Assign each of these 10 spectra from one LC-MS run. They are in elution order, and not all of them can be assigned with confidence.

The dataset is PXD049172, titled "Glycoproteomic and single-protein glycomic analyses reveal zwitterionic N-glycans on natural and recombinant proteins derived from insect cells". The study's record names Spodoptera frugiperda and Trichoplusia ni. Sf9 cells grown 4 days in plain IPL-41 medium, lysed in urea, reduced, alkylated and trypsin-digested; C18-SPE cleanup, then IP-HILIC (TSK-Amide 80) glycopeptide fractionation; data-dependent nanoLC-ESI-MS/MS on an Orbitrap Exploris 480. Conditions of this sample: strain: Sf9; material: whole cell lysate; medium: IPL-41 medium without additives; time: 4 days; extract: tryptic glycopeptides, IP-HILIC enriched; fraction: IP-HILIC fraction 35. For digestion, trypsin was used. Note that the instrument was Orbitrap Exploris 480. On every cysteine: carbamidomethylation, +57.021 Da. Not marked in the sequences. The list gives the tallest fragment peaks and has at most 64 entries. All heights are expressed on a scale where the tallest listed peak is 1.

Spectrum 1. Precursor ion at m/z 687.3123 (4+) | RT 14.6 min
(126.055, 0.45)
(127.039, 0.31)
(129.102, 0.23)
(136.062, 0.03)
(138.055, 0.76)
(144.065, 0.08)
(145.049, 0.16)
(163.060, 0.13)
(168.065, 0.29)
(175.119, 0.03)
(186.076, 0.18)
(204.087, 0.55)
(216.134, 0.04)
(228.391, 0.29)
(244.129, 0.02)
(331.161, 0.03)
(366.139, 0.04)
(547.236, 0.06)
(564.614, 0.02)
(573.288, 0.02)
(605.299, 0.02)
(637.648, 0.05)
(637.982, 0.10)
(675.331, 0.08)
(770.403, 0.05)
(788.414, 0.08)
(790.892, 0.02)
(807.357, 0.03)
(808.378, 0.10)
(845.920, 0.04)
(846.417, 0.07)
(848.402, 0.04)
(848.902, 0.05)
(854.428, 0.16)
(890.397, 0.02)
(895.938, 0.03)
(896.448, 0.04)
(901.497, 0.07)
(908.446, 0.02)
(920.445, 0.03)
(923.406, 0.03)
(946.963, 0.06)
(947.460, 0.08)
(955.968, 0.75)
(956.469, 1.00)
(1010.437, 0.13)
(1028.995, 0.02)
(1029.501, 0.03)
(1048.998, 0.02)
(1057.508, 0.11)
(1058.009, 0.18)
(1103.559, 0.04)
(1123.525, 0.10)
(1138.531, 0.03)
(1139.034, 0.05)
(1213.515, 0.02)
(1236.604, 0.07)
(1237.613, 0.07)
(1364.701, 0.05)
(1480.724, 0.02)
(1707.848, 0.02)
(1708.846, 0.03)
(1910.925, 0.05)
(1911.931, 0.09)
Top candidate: SKDTDKLLSDTN[+1038.3751]NTR
Confidence: 90%
Other possibilities: none found
Marked peaks:
* 138.055 = HexNAc fragment oxonium
* 144.065 = HexNAc fragment oxonium
* 168.065 = HexNAc-2H2O oxonium
* 175.119 = y1
* 186.076 = HexNAc-H2O oxonium
* 204.087 = HexNAc oxonium
* 216.134 = b2
* 244.129 = internal KD
* 331.161 = b3
* 366.139 = HexHexNAc oxonium
* 547.236 = b5
* 605.299 = y5
* 637.648 = Y1^3
* 637.982 = Y1^3 isotope
* 675.331 = b6
* 770.403 = b7-H2O
* 788.414 = b7
* 807.357 = y7
* 854.428 = Y0^2
* 901.497 = b8
* 920.445 = y8
* 955.968 = Y1^2
* 956.469 = Y1^2 isotope
* 1028.995 = Y1+Fuc^2
* 1029.501 = Y1+Fuc^2 isotope
* 1057.508 = Y2^2
* 1058.009 = Y2^2 isotope
* 1103.559 = b10
* 1138.531 = Y3^2
* 1139.034 = Y3^2 isotope
* 1707.848 = Y0
* 1708.846 = Y0 isotope
* 1910.925 = Y1
* 1911.931 = Y1 isotope

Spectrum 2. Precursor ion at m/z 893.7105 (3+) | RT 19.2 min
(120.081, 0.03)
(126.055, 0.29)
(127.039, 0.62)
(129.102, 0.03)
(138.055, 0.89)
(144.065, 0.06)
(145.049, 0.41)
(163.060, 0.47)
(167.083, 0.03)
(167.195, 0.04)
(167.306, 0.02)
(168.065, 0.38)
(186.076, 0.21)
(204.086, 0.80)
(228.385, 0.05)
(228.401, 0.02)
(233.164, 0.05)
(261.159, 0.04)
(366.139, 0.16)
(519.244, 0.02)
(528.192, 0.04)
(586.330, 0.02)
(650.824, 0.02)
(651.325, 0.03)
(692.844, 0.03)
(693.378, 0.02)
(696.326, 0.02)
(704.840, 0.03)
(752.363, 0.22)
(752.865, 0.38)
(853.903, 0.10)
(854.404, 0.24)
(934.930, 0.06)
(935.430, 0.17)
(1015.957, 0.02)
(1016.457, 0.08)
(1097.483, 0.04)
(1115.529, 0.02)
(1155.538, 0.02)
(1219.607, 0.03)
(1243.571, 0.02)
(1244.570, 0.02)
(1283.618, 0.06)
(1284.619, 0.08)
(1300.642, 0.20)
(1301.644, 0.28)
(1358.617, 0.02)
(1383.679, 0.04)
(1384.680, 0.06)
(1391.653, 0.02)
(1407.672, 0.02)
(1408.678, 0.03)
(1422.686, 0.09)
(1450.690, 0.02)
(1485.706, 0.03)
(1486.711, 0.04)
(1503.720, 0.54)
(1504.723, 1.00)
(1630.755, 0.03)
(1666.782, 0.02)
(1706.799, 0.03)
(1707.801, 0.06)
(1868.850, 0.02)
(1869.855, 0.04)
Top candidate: LFEEYEN[+1378.4757]KTK
Confidence: 90%
Other possibilities: none found
Marked peaks:
* 120.081 = imm(F)
* 129.102 = y1-H2O
* 138.055 = HexNAc fragment oxonium
* 144.065 = HexNAc fragment oxonium
* 168.065 = HexNAc-2H2O oxonium
* 186.076 = HexNAc-H2O oxonium
* 204.086 = HexNAc oxonium
* 233.164 = a2
* 261.159 = b2
* 366.139 = HexHexNAc oxonium
* 519.244 = b4
* 528.192 = Hex2HexNAc oxonium
* 650.824 = Y0^2
* 651.325 = Y0^2 isotope
* 752.363 = Y1^2
* 752.865 = Y1^2 isotope
* 853.903 = Y2^2
* 934.930 = Y3^2
* 1015.957 = Y4^2
* 1300.642 = Y0
* 1301.644 = Y0 isotope
* 1503.720 = Y1
* 1706.799 = Y2
* 1868.850 = Y3

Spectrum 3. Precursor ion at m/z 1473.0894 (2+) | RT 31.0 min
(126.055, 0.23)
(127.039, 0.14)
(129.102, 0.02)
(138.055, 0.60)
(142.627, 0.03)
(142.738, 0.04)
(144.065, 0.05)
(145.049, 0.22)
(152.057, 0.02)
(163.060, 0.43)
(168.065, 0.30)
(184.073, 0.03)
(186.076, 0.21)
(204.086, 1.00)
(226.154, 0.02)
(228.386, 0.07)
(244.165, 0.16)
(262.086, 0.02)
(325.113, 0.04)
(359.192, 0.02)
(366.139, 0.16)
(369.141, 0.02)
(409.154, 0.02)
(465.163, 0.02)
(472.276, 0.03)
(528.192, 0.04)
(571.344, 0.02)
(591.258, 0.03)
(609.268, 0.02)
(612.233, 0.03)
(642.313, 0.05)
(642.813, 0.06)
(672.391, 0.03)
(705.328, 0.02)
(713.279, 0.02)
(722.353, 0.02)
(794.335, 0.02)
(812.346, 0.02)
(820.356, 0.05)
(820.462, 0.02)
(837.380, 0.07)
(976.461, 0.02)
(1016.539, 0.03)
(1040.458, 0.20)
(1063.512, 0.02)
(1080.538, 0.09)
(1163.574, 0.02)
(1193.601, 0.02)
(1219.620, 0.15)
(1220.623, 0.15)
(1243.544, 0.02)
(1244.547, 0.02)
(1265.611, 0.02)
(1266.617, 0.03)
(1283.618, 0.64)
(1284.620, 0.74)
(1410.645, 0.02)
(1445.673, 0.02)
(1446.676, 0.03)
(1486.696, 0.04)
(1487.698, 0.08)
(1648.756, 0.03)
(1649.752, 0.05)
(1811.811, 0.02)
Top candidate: M[+15.9949]N[+1864.6342]FTVLDPK
Confidence: 90%
Other possibilities: none found
Marked peaks:
* 129.102 = y1-H2O
* 138.055 = HexNAc fragment oxonium
* 144.065 = HexNAc fragment oxonium
* 168.065 = HexNAc-2H2O oxonium
* 186.076 = HexNAc-H2O oxonium
* 204.086 = HexNAc oxonium
* 226.154 = y2-H2O
* 244.165 = y2
* 262.086 = b2
* 359.192 = y3
* 366.139 = HexHexNAc oxonium
* 409.154 = b3
* 472.276 = y4
* 528.192 = Hex2HexNAc oxonium
* 571.344 = y5
* 591.258 = b5-H2O
* 609.268 = b5
* 642.313 = Y1^2
* 642.813 = Y1^2 isotope
* 672.391 = y6
* 705.328 = b6-NH3
* 722.353 = b6
* 820.356 = b7-NH3
* 837.380 = b7
* 1080.538 = Y0
* 1283.618 = Y1
* 1284.620 = Y1 isotope
* 1486.696 = Y2
* 1487.698 = Y2 isotope
* 1648.756 = Y3
* 1649.752 = Y3 isotope

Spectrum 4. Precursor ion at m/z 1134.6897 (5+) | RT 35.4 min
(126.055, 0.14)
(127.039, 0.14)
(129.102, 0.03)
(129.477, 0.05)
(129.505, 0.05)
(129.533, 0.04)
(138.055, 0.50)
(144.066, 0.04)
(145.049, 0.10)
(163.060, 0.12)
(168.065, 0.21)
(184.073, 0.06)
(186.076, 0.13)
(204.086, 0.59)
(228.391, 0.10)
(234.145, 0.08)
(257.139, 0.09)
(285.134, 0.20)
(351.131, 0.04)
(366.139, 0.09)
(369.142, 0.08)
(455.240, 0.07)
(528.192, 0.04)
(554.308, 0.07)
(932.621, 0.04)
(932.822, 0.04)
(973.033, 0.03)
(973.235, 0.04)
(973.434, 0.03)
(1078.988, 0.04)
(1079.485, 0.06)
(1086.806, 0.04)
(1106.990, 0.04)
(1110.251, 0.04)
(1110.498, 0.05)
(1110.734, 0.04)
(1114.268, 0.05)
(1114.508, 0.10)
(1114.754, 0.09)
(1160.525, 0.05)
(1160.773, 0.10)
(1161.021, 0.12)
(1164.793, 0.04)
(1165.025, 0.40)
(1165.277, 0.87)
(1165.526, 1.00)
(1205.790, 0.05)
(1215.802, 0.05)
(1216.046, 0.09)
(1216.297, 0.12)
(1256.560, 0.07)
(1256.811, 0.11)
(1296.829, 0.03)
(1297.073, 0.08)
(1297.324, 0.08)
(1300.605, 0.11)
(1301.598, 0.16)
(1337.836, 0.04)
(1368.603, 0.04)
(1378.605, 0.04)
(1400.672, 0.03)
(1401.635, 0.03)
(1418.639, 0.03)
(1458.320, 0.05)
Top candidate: no peptide assigned

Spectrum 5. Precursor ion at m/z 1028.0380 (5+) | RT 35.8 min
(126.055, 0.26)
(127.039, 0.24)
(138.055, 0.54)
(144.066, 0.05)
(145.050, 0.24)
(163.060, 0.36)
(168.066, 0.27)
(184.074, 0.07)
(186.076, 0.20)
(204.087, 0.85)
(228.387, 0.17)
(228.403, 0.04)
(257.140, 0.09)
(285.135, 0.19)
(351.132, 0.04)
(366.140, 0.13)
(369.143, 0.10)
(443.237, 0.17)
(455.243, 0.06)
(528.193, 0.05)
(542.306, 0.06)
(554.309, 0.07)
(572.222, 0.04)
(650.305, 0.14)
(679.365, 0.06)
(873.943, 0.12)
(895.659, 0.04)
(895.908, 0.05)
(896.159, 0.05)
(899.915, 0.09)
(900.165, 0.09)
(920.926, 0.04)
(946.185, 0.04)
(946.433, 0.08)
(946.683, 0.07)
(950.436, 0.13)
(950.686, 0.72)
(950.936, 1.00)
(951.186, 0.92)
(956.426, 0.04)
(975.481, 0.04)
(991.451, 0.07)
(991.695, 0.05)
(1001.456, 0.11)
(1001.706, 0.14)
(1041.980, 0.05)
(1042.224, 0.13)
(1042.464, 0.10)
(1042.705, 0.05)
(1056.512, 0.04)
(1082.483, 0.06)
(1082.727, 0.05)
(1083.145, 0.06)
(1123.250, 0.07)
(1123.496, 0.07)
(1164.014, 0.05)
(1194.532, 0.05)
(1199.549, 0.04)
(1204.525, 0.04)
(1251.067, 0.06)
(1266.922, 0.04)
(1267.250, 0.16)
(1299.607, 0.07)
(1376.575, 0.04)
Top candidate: not identified

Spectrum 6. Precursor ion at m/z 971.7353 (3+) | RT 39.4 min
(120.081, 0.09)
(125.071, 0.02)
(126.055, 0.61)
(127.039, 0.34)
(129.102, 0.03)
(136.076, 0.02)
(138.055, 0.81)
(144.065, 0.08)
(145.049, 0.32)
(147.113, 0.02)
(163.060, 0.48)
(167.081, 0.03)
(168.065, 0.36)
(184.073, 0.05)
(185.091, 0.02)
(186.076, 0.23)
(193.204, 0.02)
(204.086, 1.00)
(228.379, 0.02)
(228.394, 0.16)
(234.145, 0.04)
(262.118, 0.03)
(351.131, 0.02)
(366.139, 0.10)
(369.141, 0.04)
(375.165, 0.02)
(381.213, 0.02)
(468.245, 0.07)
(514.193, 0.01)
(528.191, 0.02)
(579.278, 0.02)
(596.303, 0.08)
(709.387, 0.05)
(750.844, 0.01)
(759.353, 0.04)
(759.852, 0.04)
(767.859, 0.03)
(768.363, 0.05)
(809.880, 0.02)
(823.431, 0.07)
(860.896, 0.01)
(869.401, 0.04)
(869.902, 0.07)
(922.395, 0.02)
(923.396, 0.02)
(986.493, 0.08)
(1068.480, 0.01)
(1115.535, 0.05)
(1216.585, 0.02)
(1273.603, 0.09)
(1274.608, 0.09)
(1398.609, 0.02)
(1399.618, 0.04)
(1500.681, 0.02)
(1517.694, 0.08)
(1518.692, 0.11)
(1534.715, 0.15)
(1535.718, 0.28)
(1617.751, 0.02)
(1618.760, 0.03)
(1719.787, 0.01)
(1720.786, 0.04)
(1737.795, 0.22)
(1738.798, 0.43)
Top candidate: FN[+1378.4757]GTEYNIQSFSK
Confidence: 90%
Other possibilities: none found
Marked peaks:
* 120.081 = imm(F)
* 129.102 = y1-H2O
* 136.076 = imm(Y)
* 138.055 = HexNAc fragment oxonium
* 144.065 = HexNAc fragment oxonium
* 147.113 = y1
* 168.065 = HexNAc-2H2O oxonium
* 186.076 = HexNAc-H2O oxonium
* 204.086 = HexNAc oxonium
* 234.145 = y2
* 262.118 = b2
* 366.139 = HexHexNAc oxonium
* 381.213 = y3
* 468.245 = y4
* 528.191 = Hex2HexNAc oxonium
* 579.278 = y5-NH3
* 596.303 = y5
* 709.387 = y6
* 767.859 = Y0^2
* 823.431 = y7
* 869.401 = Y1^2
* 869.902 = Y1^2 isotope
* 922.395 = b8-NH3
* 923.396 = b8-NH3 isotope
* 986.493 = y8
* 1115.535 = y9
* 1216.585 = y10
* 1273.603 = y11
* 1274.608 = y11 isotope
* 1534.715 = Y0
* 1737.795 = Y1
* 1738.798 = Y1 isotope

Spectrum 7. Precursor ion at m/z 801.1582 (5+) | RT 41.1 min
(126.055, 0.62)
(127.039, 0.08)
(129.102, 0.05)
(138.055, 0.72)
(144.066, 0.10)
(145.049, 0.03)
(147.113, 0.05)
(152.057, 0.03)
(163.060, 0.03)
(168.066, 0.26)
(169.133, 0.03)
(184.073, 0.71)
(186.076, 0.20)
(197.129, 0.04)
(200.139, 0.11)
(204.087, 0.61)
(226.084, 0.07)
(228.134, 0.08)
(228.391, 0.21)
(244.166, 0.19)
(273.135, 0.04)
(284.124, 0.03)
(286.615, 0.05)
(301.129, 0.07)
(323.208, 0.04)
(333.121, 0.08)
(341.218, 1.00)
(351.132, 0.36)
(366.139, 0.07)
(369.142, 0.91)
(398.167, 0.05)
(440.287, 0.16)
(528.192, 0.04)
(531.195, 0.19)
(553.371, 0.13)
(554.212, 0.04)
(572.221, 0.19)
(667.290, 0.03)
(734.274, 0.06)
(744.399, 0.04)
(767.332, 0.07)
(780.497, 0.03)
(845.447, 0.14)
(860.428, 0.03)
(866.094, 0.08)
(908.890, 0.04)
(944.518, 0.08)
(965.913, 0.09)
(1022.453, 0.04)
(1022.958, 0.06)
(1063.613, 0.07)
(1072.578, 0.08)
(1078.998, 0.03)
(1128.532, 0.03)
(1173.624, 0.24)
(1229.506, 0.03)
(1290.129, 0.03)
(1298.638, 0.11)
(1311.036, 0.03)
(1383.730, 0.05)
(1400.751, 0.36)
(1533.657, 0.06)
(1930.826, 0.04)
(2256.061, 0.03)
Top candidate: no peptide assigned

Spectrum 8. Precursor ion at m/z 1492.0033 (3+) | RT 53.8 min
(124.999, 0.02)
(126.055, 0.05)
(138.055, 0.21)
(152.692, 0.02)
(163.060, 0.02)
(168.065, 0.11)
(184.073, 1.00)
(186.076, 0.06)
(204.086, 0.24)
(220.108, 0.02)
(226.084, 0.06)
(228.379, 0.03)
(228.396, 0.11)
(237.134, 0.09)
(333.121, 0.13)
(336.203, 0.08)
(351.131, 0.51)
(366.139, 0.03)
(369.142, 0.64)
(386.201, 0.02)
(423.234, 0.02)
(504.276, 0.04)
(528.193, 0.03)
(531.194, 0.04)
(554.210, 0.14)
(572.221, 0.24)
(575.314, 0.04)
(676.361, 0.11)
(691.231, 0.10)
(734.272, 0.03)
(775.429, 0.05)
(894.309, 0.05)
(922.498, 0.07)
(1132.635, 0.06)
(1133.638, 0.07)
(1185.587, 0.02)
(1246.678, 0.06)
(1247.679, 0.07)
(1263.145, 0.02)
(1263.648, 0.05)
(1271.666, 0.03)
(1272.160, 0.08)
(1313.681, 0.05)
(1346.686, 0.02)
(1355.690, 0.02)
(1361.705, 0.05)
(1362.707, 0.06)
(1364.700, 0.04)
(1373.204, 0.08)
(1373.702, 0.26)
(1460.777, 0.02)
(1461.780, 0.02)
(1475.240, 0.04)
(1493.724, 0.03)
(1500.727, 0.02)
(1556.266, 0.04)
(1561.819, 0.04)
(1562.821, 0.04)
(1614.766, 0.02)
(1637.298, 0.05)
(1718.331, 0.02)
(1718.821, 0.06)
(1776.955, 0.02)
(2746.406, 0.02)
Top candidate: VHVSTNETLTVDNPIFVTATQQK with an N-glycan of about 1931 Da, composition not settled, taking the precursor as the M+1 isotope peak
Confidence: 90%
Other possibilities: none found
Marked peaks:
* 138.055 = HexNAc fragment oxonium
* 168.065 = HexNAc-2H2O oxonium
* 186.076 = HexNAc-H2O oxonium
* 204.086 = HexNAc oxonium
* 237.134 = b2
* 336.203 = b3
* 366.139 = HexHexNAc oxonium
* 386.201 = y3-NH3
* 423.234 = b4
* 504.276 = y4
* 528.193 = Hex2HexNAc oxonium
* 575.314 = y5
* 676.361 = y6
* 775.429 = y7
* 922.498 = y8
* 1132.635 = y10
* 1133.638 = y10 isotope
* 1246.678 = y11
* 1247.679 = y11 isotope
* 1271.666 = Y0^2
* 1361.705 = y12
* 1362.707 = y12 isotope
* 1373.204 = Y1^2
* 1460.777 = y13
* 1461.780 = y13 isotope
* 1561.819 = y14
* 1562.821 = y14 isotope

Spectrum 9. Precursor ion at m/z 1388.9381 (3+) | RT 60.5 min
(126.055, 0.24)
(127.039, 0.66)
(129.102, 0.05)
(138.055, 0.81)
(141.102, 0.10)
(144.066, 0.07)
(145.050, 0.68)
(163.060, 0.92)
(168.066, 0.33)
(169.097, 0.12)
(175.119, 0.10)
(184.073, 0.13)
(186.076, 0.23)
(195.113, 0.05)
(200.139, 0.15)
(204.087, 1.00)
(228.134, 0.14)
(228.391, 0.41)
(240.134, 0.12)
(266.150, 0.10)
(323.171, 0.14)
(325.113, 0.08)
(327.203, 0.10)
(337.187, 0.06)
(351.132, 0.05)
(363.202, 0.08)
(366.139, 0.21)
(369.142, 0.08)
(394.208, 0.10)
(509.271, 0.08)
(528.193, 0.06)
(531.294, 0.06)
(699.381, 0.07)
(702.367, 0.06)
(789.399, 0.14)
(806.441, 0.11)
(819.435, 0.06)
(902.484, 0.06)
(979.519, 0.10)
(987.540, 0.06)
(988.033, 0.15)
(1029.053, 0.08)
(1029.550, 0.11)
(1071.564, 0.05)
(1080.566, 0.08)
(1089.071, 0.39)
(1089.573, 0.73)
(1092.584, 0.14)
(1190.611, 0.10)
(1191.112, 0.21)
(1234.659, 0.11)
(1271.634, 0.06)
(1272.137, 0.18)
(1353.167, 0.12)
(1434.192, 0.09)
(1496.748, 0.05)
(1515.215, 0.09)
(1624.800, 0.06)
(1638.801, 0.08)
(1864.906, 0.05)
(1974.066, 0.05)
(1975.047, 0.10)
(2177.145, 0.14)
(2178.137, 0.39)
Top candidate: NLVNLQYLN[+2188.7398]ISHNYIR as its M+2 isotope
Confidence: 90%
Other possibilities: none found
Marked peaks:
* 138.055 = HexNAc fragment oxonium
* 144.066 = HexNAc fragment oxonium
* 168.066 = HexNAc-2H2O oxonium
* 175.119 = y1
* 186.076 = HexNAc-H2O oxonium
* 200.139 = a2
* 204.087 = HexNAc oxonium
* 228.134 = b2
* 327.203 = b3
* 366.139 = HexHexNAc oxonium
* 528.193 = Hex2HexNAc oxonium
* 702.367 = y5
* 789.399 = y6
* 902.484 = y7
* 1089.071 = Y1^2
* 1089.573 = Y1^2 isotope
* 1190.611 = Y2^2
* 1191.112 = Y2^2 isotope
* 1271.634 = Y3^2
* 1272.137 = Y3^2 isotope
* 1974.066 = Y0
* 2177.145 = Y1
* 2178.137 = Y1 isotope

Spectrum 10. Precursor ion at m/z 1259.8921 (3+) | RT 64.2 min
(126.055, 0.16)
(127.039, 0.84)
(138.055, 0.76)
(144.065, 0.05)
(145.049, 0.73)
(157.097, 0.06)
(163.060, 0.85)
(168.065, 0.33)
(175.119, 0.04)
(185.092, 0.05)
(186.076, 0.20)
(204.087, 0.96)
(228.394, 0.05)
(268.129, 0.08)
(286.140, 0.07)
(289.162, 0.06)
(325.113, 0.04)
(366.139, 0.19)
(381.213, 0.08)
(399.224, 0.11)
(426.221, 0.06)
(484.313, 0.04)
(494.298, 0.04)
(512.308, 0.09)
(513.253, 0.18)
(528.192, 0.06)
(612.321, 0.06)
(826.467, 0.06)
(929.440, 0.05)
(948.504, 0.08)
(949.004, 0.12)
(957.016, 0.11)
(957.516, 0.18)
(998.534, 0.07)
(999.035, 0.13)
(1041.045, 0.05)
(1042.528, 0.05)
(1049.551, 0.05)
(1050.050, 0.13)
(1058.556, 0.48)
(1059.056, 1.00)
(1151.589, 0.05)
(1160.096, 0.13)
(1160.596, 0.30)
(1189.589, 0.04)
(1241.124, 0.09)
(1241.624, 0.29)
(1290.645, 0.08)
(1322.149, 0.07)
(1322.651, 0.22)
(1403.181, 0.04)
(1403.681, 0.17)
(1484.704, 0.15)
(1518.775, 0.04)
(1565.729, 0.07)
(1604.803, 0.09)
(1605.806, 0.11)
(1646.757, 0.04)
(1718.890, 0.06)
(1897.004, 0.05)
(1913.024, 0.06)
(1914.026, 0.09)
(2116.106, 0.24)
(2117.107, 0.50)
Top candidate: SPTLLSNLTFLNVSHNR with an N-glycan of composition HexNAc2Hex9 (+1864.634 Da) (unlocalised)
Confidence: 90%
Other possibilities: none found
Marked peaks:
* 138.055 = HexNAc fragment oxonium
* 144.065 = HexNAc fragment oxonium
* 157.097 = a2
* 168.065 = HexNAc-2H2O oxonium
* 175.119 = y1
* 185.092 = b2
* 186.076 = HexNAc-H2O oxonium
* 204.087 = HexNAc oxonium
* 268.129 = b3-H2O
* 286.140 = b3
* 289.162 = y2
* 366.139 = HexHexNAc oxonium
* 381.213 = b4-H2O
* 399.224 = b4
* 426.221 = y3
* 484.313 = a5
* 494.298 = b5-H2O
* 512.308 = b5
* 513.253 = y4
* 528.192 = Hex2HexNAc oxonium
* 612.321 = y5
* 826.467 = b8
* 957.016 = Y0^2
* 957.516 = Y0^2 isotope
* 1058.556 = Y1^2
* 1059.056 = Y1^2 isotope
* 1160.096 = Y2^2
* 1160.596 = Y2^2 isotope
* 1241.124 = Y3^2
* 1322.149 = Y4^2
* 1403.181 = Y5^2
* 1913.024 = Y0
* 1914.026 = Y0 isotope
* 2116.106 = Y1
* 2117.107 = Y1 isotope